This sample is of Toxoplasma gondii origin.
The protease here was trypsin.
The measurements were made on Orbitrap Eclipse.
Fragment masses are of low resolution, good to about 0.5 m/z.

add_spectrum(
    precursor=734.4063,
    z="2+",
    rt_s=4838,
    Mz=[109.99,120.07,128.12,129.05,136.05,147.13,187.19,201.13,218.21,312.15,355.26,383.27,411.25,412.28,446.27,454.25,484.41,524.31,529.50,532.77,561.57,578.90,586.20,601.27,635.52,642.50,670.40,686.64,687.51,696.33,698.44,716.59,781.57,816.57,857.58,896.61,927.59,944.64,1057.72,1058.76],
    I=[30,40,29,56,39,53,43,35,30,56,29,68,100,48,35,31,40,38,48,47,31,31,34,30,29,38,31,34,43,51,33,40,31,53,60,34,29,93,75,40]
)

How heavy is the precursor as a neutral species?
Multiplying (m/z − 1.00728) by 2 gives a neutral mass of 1466.798 Da.

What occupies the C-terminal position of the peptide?
Lysine [K].

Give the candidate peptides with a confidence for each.
#1 (pyro)-QEAVIQELKEVAK (99%)

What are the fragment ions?
411.25 b4 | 944.64 y8 | 1057.72 y9 | 383.27 a4 | 312.15 b3 | 816.57 y7 | 147.13 y1 | 529.50 y9++ | 687.51 y6 | 1058.76 y9 13C | 524.31 b5 | 446.27 y4 | 781.57 b7 | 578.90 y10++ | 218.21 y2 | 927.59 y8-NH3

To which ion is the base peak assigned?
The ion b4 accounts for m/z 411.25: the first 4 residues (QEAV), charge 1+.

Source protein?
Microneme protein MIC10 (MIC10, A0A125YLT9), residues 110 to 122.

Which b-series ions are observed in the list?
b3, b4, b5 and b7.

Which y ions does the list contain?
y1, y2, y4, y6, y7, y8, y9 and y10.